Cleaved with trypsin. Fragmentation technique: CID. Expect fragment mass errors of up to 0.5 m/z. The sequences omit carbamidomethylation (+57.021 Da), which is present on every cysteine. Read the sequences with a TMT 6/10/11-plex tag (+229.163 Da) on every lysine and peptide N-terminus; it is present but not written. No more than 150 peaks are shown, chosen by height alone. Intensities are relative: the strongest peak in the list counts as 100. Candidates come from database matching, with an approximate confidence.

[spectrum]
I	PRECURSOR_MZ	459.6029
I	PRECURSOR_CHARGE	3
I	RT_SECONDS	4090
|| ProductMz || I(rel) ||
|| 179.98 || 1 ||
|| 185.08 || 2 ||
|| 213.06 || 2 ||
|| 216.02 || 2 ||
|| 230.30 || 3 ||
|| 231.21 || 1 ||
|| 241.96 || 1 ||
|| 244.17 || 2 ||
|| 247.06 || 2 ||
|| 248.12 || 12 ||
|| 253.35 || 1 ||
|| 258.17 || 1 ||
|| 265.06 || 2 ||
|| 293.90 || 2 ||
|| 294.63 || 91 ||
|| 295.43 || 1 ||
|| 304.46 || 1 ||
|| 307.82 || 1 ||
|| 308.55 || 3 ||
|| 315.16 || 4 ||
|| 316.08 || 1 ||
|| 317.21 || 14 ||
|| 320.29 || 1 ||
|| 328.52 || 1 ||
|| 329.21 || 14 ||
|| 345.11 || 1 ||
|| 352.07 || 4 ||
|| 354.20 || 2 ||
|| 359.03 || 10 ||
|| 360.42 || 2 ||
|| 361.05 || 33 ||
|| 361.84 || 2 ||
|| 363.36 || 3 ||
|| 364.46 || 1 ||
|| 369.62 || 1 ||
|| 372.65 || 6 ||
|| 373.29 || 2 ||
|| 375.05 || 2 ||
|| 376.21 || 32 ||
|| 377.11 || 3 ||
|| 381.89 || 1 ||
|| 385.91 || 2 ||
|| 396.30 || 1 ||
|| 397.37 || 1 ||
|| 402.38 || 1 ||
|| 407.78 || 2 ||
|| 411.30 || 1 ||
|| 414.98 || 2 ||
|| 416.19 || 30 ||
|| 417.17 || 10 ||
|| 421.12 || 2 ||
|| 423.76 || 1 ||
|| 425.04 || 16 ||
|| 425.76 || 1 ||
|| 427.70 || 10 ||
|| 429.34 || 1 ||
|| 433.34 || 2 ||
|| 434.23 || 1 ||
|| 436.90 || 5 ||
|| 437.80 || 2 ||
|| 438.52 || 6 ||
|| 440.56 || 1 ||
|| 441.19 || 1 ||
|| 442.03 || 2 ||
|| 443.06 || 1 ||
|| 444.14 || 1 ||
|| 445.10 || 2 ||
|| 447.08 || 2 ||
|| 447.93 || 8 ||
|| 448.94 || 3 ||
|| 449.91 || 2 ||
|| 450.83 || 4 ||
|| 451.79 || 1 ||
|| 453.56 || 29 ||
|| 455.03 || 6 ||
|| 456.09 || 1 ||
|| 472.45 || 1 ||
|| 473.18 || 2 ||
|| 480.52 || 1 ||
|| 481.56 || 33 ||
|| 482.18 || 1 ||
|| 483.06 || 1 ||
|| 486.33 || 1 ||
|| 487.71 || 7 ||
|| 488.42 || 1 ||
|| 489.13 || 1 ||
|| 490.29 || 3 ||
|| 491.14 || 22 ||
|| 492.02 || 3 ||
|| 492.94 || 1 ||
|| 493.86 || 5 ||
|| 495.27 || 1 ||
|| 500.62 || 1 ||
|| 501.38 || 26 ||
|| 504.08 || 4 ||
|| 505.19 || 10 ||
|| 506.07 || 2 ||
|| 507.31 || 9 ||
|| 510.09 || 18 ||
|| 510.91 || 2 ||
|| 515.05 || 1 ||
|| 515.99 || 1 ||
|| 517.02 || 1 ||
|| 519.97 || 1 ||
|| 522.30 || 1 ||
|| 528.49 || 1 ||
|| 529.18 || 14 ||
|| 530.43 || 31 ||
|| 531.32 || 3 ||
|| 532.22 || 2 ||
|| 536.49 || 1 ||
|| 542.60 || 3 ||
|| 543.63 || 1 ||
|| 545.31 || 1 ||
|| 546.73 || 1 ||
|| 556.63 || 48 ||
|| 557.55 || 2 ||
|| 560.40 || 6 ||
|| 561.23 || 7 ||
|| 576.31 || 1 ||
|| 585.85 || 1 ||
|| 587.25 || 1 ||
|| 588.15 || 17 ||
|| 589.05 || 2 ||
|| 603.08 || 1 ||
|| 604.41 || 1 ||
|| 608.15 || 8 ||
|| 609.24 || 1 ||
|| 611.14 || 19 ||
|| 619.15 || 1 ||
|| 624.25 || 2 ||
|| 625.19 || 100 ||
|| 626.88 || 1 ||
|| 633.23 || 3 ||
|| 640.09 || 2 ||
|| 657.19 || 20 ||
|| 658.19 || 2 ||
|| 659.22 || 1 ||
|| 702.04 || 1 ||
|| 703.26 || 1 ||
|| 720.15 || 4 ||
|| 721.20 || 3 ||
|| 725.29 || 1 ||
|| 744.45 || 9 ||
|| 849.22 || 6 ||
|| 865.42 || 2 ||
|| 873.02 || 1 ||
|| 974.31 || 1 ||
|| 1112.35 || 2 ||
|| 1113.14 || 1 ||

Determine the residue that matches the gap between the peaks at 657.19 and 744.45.
Subtraction gives 87.26, which matches the residue mass of serine (S) (87.03).

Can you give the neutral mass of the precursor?
1375.787 Da, calculated as (m/z − 1.00728) × 3.

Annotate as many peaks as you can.
  317.21 y3 2+
  329.21 b3 2+
  359.03 y1-NH3
  361.05 y4 2+
  372.65 b4 2+
  376.21 y1
  377.11 y1 iso1
  427.70 b5-H2O 2+
  453.56 precursor-H2O 3+
  501.38 b6 2+ or y6-H2O 2+
  505.19 y2
  506.07 y2 iso1
  510.09 y6 2+
  633.23 y3
  657.19 b3
  658.19 b3 iso1
  744.45 b4

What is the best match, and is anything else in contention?
QWLSQEK [almost certain, 99%]

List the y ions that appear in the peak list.
y1, y2, y3, y4 and y6.

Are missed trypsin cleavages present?
No missed sites.

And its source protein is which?
DnaJ homolog subfamily A member 4 (Dnaja4, Q9JMC3), residues 333 to 339.